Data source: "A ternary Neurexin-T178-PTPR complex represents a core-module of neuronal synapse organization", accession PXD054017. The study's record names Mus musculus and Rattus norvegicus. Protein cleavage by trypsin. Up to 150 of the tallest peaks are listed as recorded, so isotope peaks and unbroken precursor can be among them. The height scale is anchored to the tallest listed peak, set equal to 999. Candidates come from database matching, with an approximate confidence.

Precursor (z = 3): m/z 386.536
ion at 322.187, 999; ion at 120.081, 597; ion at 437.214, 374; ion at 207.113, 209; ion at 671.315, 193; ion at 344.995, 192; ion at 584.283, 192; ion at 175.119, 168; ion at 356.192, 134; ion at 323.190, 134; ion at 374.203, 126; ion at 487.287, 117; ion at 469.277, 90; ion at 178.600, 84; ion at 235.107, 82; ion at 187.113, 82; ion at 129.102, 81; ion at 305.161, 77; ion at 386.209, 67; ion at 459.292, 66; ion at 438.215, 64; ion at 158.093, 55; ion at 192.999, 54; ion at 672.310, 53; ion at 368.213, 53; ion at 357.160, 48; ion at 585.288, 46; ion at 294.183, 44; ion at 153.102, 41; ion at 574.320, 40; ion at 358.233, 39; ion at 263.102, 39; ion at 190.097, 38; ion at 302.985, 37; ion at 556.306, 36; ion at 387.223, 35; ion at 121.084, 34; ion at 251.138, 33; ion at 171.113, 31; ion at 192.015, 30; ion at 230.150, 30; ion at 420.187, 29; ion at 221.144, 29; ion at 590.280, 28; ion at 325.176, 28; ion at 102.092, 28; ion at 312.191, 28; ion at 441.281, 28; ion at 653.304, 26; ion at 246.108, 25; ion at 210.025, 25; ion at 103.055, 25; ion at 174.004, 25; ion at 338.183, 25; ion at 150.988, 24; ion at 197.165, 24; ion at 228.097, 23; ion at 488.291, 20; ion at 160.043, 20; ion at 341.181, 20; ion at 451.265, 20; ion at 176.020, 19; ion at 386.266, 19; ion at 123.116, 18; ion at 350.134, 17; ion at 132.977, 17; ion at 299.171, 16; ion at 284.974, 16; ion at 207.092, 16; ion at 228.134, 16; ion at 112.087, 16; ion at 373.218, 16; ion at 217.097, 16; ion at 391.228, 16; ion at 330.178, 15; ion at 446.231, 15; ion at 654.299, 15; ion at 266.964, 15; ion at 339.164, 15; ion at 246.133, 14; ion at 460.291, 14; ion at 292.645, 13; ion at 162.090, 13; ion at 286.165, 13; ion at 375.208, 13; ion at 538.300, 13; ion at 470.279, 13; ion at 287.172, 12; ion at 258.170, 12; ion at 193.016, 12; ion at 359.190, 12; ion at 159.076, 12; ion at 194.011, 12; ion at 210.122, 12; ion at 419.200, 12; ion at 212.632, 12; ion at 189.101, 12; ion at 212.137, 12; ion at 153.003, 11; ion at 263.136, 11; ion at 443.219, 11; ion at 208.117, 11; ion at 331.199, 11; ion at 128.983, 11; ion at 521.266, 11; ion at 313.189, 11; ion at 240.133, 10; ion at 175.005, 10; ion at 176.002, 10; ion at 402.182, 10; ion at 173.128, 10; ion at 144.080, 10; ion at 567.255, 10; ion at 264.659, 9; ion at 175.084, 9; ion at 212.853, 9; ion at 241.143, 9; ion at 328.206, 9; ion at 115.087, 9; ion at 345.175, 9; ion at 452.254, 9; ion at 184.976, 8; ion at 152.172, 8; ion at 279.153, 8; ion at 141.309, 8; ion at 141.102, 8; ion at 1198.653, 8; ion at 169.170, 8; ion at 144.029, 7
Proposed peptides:
#1 KTGSISFDFR, 99%
Chemical formula: C52H80N14O16; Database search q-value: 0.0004; Measured neutral mass: 1156.586 Da; Stretches of unproven order: K1-T2
Peak identities: 112.087 is imm R-NH3; 120.081 is imm F; 121.084 is imm F+i; 158.093 is y1-NH3; 159.076 is internal-TG; 175.119 is y1; 178.600 is b4-H2O²⁺; 207.113 is internal-SF-CO; 208.117 is internal-SF-CO+i; 212.137 is b2-H2O; 217.097 is internal-SF-H2O; 228.097 is internal-TGS-H2O; 230.150 is b2; 235.107 is internal-SF; 246.108 is internal-TGS; 263.102 is internal-FD; 279.153 is b6-NH3²⁺; 287.172 is b3; 292.645 is y4²⁺; 305.161 is y2-NH3; 322.187 is y2; 323.190 is y2+i; 345.175 is internal-GSIS; 350.134 is internal-SFD; 356.192 is b4-H2O; 359.190 is internal-TGSI; 374.203 is b4; 375.208 is b4+i; 419.200 is y3-H2O; 420.187 is y3-NH3; 437.214 is y3; 438.215 is y3+i; 459.292 is a5; 460.291 is a5+i; 469.277 is b5-H2O; 470.279 is b5-H2O+i; 487.287 is b5; 488.291 is b5+i; 556.306 is b6-H2O; 567.255 is y4-NH3; 574.320 is b6; 584.283 is y4; 585.288 is y4+i; 653.304 is y5-H2O; 671.315 is y5